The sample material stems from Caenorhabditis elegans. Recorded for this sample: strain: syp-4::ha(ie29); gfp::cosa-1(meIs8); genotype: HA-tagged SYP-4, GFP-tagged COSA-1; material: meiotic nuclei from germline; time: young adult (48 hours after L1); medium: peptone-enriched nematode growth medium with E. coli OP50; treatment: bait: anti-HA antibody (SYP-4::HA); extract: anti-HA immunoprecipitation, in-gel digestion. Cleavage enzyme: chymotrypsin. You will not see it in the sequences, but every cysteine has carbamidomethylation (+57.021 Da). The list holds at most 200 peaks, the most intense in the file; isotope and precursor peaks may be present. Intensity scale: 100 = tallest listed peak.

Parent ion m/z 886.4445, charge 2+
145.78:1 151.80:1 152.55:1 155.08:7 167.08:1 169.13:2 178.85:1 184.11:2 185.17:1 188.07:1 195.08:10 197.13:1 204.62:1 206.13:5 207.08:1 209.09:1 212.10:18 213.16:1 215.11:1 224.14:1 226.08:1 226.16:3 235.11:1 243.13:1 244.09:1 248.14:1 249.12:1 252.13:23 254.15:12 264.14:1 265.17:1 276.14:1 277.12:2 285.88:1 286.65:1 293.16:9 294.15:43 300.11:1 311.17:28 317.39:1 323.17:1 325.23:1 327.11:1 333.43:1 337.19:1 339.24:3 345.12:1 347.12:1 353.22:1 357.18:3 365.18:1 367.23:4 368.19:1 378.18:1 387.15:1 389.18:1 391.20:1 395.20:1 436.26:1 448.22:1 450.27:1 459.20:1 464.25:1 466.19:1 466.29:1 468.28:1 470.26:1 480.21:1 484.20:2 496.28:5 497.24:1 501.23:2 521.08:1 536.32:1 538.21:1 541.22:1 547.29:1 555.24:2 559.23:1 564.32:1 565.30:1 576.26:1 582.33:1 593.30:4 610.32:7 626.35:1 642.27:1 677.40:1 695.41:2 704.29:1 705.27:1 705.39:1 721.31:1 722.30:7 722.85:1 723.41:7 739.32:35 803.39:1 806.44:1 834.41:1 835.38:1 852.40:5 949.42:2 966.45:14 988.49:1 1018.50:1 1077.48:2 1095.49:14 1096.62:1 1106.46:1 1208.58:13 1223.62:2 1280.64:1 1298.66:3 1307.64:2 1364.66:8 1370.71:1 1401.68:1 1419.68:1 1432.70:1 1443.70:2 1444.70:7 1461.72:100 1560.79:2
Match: NPVPGVIENIPSCRGY - firm, 99%
Monoisotopic mass: 1770.8723 Da | Precursor error: +1.2 ppm | Share of listed intensity explained: 80% | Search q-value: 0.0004 | Measured neutral mass: 1770.874 Da | Order not fixed by the main ion series: N1-P2, R14-Y16
Fragment matches: 155.08 is int(PG), 169.13 is int(PV-CO), 184.11 is a2, 185.17 is int(VI-CO), 195.08 is b2-NH3, 197.13 is int(PV), 212.10 is b2, 213.16 is int(VI), 226.08 is int(EN-H2O), 243.13 is int(IE), 244.09 is int(EN), 254.15 is int(VPG), 293.16 is b3-H2O, 294.15 is b3-NH3, 311.17 is b3, 327.11 is int(PSC-H2O), 345.12 is int(PSC), 353.22 is int(VPGV), 357.18 is int(IEN), 367.23 is int(PGVI), 378.18 is y3-NH3, 391.20 is b4-NH3, 395.20 is y3, 448.22 is b5-NH3, 450.27 is int(PVPGV), 470.26 is int(IENI), 496.28 is int(PGVIE), 501.23 is int(PSCR), 536.32 is a6, 538.21 is y4-NH3, 547.29 is b6-NH3, 555.24 is y4, 564.32 is b6, 610.32 is int(PGVIEN), 642.27 is y5, 677.40 is b7, 721.31 is y6-H2O, 722.30 is y6-NH3, 722.85 is y13-NH3²⁺, 739.32 is y6, 806.44 is b8, 835.38 is y7-NH3, 852.40 is y7, 949.42 is y8-NH3, 966.45 is y8, 1077.48 is y9-H2O, 1095.49 is y9, 1208.58 is y10, 1307.64 is y11, 1364.66 is y12, 1443.70 is y13-H2O, 1444.70 is y13-NH3, 1461.72 is y13, 1560.79 is y14